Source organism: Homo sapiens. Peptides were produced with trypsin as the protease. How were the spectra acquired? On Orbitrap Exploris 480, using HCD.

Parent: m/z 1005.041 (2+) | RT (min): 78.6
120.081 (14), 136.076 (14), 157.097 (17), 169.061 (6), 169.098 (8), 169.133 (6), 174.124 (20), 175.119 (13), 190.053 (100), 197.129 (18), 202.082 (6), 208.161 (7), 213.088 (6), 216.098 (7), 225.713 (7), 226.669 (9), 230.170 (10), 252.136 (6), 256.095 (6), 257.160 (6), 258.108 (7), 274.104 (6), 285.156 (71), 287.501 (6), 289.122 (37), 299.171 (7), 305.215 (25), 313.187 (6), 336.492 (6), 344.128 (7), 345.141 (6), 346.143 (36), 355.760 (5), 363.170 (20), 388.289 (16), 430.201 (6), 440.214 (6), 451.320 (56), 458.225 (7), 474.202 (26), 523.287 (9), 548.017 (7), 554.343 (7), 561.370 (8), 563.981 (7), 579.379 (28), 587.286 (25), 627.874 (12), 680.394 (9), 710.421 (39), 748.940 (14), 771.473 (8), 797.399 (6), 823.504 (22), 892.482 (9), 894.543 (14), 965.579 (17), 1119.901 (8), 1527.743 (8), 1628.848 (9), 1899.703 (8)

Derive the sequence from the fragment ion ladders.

For the precursor at m/z 1005.041 in charge state 2+, the neutral mass is 2008.067 Da.

y series read C-terminus first; origin at water plus a proton (19.018):
y1 451.320: +432.302 = K(+304.21)
y2 579.379: +128.059 = Q
y3 710.421: +131.042 = M
y4 823.504: +113.083 = L/I
y5 894.543: +71.039 = A
y6 965.579: +71.036 = A
From the last y ion up to MH+: 1043.50 = an open gap

Starting from a proton (1.007), the b series reads from the N-terminus:
b1 190.053: +189.046 = M(+15.99) with the terminal +42.01
b2 289.122: +99.069 = V
b3 346.143: +57.021 = G
b4 474.202: +128.059 = Q
b5 587.286: +113.084 = L/I

b 587.286 plus y 965.579 differs from the neutral mass plus two protons by 457.22 = an open gap

Reading, N- to C-terminus: (+42.01)-M(+15.99)VGQL[457.22]AALMQK(+304.21) (unresolved stretches are given as masses). Any L could be I.

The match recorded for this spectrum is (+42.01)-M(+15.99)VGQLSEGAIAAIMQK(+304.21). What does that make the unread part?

- SEGAI: calculated 457.217, observed 457.22
The whole peptide comes to 2008.066 Da, against 2008.067 measured.

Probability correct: 0.99
Ions assigned: b1 at 190.053; int VGQ at 285.156; y1 at 451.320; y3 at 710.421; b2 at 289.122; b3 at 346.143; y2 at 579.379; b4 at 474.202; tag ion at 305.215; b5 at 587.286; y4 at 823.504; y6 at 965.579; int VG at 157.097; y5 at 894.543; b5-CH4SO at 523.287; y2-H2O at 561.370; int GQL at 299.171; int QLSE at 458.225; int EGA at 258.108; int SEGA at 345.141; int SEG-H2O at 256.095; int GAIA at 313.187; int SEG at 274.104